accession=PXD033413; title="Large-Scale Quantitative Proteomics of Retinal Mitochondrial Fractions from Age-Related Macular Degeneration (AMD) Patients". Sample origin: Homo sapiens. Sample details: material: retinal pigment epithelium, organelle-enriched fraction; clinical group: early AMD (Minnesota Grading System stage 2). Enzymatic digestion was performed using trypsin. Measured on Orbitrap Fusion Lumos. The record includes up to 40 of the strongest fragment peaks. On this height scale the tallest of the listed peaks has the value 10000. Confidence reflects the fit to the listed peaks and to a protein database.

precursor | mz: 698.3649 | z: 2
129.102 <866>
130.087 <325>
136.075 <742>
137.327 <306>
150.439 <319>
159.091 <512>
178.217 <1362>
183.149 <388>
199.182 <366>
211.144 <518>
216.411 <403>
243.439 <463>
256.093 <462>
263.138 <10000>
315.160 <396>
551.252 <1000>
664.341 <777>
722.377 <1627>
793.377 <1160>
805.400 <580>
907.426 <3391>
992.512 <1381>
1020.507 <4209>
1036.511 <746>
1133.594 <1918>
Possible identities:
1. AHLNDLENIIPF, probability 0.99
Modifications: none | Share of listed intensity explained: 72% | Cleavages seen: 6 of 11 | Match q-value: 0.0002 | Protein: Microsomal glutathione S-transferase 1 (MGST1, P10620) | Protein positions: 75-86 | Observed mass: 1394.715 Da
Marked peaks:
int(IP-CO): 183.149
int(IP): 211.144
y2: 263.138
b5: 551.252
b6: 664.341
b7: 793.377
b8: 907.426
a9: 992.512
b9: 1020.507
b10: 1133.594